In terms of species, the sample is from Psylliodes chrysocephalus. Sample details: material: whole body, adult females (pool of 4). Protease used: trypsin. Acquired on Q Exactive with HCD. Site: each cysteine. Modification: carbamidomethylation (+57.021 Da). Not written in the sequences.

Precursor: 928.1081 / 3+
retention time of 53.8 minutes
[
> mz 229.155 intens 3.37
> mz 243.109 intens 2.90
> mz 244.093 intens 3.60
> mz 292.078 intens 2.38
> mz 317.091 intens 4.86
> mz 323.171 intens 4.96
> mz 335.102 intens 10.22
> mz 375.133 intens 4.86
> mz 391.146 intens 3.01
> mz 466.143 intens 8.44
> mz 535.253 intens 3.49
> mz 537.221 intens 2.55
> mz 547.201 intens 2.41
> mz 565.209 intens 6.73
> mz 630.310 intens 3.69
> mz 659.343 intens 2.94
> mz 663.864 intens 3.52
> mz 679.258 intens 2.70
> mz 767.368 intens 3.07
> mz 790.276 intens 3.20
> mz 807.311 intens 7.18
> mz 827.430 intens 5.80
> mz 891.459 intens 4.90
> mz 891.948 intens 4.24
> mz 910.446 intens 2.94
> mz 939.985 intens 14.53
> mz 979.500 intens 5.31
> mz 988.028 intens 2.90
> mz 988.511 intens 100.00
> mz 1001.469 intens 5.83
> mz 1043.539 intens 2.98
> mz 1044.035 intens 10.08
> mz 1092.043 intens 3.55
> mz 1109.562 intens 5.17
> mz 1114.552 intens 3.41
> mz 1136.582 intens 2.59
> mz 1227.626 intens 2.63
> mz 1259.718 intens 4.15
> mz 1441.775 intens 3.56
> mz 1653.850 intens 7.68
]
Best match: SSCMVNQPPGAPDLTLLSFHGGFHGR
How sure: very strong
PTMs: only the fixed ones
Monoisotopic mass: 2781.3115 Da
Explained intensity: 83%
Bond coverage: 13 of 25
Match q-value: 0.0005
Source protein: (S)-3-amino-2-methylpropionate transaminase (PSYICH_LOCUS11877, A0A9P0D638)
Taxon: Psylliodes chrysocephalus
Precursor neutral mass: 2781.302 Da
Peaks accounted for:
mz,ion
243.109,int NQ
292.078,int CM
317.091,b3-H2O
323.171,int QPP
335.102,b3
391.146,int CMV
466.143,b4
535.253,int PPGAPD
547.201,b5-H2O
565.209,b5
630.310,y6
679.258,b6
767.368,y7
807.311,b7
827.430,y15^2
891.459,y17^2
939.985,y18^2
979.500,y19-H2O^2
988.511,y19^2
1001.469,y9
1043.539,y20-H2O^2
1044.035,y20-NH3^2
1109.562,y21^2
1114.552,y10
1441.775,y13
1653.850,y15